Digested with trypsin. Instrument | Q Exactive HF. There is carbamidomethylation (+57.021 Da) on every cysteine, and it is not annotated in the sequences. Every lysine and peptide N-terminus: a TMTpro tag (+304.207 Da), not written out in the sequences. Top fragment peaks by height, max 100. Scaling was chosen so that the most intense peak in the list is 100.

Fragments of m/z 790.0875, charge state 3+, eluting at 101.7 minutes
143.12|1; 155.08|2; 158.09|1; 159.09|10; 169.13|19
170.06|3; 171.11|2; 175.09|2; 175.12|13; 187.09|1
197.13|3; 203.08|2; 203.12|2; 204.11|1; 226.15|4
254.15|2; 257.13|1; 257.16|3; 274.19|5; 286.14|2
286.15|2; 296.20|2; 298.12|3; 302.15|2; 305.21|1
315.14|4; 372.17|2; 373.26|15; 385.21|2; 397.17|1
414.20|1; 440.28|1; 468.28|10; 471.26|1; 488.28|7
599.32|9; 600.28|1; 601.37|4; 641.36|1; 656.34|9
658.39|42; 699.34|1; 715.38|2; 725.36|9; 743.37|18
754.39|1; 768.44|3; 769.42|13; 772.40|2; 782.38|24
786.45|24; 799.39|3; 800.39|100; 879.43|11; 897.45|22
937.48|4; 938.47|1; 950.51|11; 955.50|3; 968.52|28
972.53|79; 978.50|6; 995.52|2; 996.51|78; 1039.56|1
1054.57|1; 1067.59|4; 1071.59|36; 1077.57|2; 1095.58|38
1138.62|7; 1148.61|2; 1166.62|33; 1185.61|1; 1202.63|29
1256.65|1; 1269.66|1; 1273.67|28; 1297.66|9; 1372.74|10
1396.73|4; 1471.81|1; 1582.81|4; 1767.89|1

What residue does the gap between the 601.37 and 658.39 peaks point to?
The two peaks differ by 57.02; this matches glycine (G), residue mass 57.02.

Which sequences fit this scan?
YMGSGPVVAMVWQGLDVVR
P(correct): 99%

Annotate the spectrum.
175.12 y1, 274.19 y2, 373.26 y3, 488.28 y4, 601.37 y5, 658.39 y6, 786.45 y7, 972.53 y8, 1071.59 y9, 1202.63 y10, 1273.67 y11, 1372.74 y12, 1471.81 y13, 468.28 b1, 599.32 b2, 656.34 b3, 743.37 b4, 800.39 b5, 897.45 b6, 996.51 b7, 1095.58 b8, 1166.62 b9, 1297.66 b10, 1396.73 b11, 1582.81 b12, 1767.89 b14, 158.09 y1-17, 257.16 y2-17, 471.26 y4-17, 641.36 y6-17, 768.44 y7-18, 769.42 y7-17, 955.50 y8-17, 1054.57 y9-17, 1185.61 y10-17, 1256.65 y11-17, 725.36 b4-18, 782.38 b5-18, 879.43 b6-18, 978.50 b7-18, 1077.57 b8-18, 1148.61 b9-18, 440.28 a1, 715.38 a4, 772.40 a5, 968.52 a7, 1067.59 a8, 1138.62 a9, 1269.66 a10, 143.12 int VA-28, 155.08 int GP, 169.13 int PV-28, 171.11 int VA, 175.09 int AM-28, 197.13 int PV, 203.08 int AM, 254.15 int GPV, 286.14 int GLD, 286.15 int VW, 296.20 int PVV, 302.15 int VAM, 315.14 int WQ, 372.17 int WQG, 385.21 int GLDV, 414.20 int QGLD, 159.09 imm(W), 305.21 tag ion

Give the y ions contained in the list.
y1, y2, y3, y4, y5, y6, y7, y8, y9, y10, y11, y12 and y13.